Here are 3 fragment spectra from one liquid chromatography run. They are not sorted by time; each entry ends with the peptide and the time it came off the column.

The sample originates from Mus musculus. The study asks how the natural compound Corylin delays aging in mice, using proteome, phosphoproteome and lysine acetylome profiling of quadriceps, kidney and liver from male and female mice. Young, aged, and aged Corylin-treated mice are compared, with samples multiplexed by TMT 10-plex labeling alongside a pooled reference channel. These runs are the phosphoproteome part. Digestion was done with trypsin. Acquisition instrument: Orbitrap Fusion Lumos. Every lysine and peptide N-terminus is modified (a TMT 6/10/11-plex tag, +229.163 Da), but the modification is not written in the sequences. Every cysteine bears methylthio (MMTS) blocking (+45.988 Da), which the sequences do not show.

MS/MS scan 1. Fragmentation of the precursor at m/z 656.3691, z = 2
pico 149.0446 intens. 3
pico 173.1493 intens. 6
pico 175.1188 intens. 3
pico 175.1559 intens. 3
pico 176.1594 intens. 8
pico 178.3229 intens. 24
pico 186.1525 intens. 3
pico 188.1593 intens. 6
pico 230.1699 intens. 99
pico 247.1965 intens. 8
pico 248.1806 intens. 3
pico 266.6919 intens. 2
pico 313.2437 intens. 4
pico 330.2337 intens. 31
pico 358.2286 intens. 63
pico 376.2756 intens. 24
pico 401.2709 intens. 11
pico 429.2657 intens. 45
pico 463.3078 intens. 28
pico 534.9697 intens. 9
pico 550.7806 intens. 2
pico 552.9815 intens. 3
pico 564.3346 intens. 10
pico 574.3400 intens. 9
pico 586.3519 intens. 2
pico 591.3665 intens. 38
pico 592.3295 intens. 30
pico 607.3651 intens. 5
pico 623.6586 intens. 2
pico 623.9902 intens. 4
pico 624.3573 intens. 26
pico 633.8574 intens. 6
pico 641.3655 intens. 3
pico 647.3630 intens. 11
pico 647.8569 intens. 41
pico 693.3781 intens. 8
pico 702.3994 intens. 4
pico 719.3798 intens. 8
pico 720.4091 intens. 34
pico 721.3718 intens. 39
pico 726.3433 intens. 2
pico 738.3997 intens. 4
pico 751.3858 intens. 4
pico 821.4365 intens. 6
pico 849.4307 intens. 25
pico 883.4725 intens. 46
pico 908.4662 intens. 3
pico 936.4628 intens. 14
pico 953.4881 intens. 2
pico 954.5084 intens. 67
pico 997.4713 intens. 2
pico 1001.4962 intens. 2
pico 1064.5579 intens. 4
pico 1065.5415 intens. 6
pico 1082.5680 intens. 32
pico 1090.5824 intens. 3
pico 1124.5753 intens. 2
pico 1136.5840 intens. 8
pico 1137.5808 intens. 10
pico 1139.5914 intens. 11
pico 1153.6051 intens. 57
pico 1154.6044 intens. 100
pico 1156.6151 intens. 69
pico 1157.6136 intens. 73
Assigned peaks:
mz,ion
376.2756,y_1 +K
463.3078,y_2 +S
591.3665,y_3 +Q
720.4091,y_4 +E
883.4725,y_5 +Y
954.5084,y_6 +A
358.2286,b_1 +Q
429.2657,b_2 +A
592.3295,b_3 +Y
721.3718,b_4 +E
849.4307,b_5 +Q
936.4628,b_6 +S
574.3400,y_3-NH3
702.3994,y_4-H2O
330.2337,a_1
401.2709,a_2
564.3346,a_3
693.3781,a_4
821.4365,a_5
908.4662,a_6
647.3630,p-H2O 2+
647.8569,p-NH3 2+
230.1699,intact tag
Likeliest peptide: QAYEQSK - high, 99%
Elution time: 20.7 minutes

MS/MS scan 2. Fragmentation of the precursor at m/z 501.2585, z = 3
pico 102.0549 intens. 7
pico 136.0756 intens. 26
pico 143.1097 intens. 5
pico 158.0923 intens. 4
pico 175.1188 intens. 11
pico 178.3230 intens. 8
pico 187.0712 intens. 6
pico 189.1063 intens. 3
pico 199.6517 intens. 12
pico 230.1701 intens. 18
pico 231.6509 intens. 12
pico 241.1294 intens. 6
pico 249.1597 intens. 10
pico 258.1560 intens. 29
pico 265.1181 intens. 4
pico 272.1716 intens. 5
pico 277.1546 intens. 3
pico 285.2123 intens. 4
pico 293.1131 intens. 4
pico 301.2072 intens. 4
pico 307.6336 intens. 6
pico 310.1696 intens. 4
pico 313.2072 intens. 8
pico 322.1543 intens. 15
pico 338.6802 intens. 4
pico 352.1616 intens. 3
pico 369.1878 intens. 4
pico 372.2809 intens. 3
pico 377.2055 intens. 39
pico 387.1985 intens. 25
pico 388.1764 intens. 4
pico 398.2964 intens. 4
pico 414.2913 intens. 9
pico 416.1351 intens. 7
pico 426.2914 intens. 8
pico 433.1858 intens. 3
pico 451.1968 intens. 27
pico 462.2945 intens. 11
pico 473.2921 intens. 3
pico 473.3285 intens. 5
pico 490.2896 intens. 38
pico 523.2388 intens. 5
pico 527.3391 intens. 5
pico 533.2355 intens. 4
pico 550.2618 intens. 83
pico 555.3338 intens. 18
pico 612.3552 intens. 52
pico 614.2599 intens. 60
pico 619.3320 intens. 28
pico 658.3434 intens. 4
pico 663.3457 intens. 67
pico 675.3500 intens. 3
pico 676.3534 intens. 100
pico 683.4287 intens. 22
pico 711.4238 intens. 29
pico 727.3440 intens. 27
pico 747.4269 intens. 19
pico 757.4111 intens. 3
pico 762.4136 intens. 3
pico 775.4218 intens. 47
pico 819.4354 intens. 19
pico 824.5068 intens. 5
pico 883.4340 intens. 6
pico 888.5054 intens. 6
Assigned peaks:
mz,ion
175.1188,y_1 +R
322.1543,y_2 +M[Oxidation]
451.1968,y_3 +E
614.2599,y_4 +Y
307.6336,y_4 2+
727.3440,y_5 +L
883.4340,y_7 +GV
377.2055,b_1 +M[Oxidation]
490.2896,b_2 +I
619.3320,b_3 +E
676.3534,b_4 +G
775.4218,b_5 +V
888.5054,b_6 +L
158.0923,y_1-NH3
258.1560,y_2-CH4SO
387.1985,y_3-CH4SO
433.1858,y_3-H2O
550.2618,y_4-CH4SO
663.3457,y_5-CH4SO
762.4136,y_6-CH4SO
819.4354,y_7-CH4SO
426.2914,b_2-CH4SO
555.3338,b_3-CH4SO
612.3552,b_4-CH4SO
658.3434,b_4-H2O
711.4238,b_5-CH4SO
757.4111,b_5-H2O
824.5068,b_6-CH4SO
462.2945,a_2
747.4269,a_5
187.0712,int(EG)
249.1597,int(LY-CO)
265.1181,int(YE-CO)
277.1546,int(LY)
293.1131,int(YE)
102.0549,imm(E)
136.0756,imm(Y)
230.1701,intact tag
Likeliest peptide: M[Oxidation]IEGVLYEM[Oxidation]R - high, 99%
Elution time: 48.5 minutes

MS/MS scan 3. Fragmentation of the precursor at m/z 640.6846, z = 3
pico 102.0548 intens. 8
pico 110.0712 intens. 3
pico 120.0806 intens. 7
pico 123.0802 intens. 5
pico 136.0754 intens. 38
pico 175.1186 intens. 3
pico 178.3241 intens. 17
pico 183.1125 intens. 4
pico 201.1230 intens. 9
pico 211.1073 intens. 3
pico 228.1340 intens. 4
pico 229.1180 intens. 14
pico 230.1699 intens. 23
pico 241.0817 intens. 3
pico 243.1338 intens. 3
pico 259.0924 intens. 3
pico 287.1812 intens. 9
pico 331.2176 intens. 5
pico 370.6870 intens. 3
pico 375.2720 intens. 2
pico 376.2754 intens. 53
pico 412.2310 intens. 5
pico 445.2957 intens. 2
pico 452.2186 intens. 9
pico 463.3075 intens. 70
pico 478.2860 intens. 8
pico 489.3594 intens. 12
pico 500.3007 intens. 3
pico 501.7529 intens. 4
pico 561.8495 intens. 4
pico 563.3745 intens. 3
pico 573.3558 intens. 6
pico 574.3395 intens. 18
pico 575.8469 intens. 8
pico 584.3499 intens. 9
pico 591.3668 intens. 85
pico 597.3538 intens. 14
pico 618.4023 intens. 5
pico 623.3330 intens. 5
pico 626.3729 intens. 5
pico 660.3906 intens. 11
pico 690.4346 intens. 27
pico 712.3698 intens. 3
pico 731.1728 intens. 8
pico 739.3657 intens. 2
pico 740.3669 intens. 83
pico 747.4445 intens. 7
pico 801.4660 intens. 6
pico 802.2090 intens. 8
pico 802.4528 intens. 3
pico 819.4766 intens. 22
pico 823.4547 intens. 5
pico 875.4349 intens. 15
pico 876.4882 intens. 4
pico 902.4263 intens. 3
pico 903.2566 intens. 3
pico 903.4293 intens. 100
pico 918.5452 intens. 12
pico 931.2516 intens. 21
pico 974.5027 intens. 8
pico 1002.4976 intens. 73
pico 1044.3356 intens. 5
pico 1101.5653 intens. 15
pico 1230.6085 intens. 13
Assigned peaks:
mz,ion
376.2754,y_1 +K
463.3075,y_2 +S
690.4346,y_4 +VQ
819.4766,y_5 +E
918.5452,y_6 +V
331.2176,b_1 +T
478.2860,b_2 +F
591.3668,b_3 +L
740.3669,b_4 +C
903.4293,b_5 +Y
1002.4976,b_6 +V
1101.5653,b_7 +V
1230.6085,b_8 +E
445.2957,y_2-H2O
574.3395,y_3-NH3
287.1812,y_3-H2O 2+
801.4660,y_5-H2O
802.4528,y_5-NH3
500.3007,y_7-H2O 2+
573.3558,b_3-H2O
563.3745,a_3
712.3698,a_4
875.4349,a_5
974.5027,a_6
201.1230,int(VE-CO)
211.1073,int(VE-H2O)
228.1340,int(VQ)
229.1180,int(VE)
102.0548,imm(E)
120.0806,imm(F)
136.0754,imm(Y)
230.1699,intact tag
Likeliest peptide: TFLCYVVEVQSK - high, 99%
Elution time: 80.2 minutes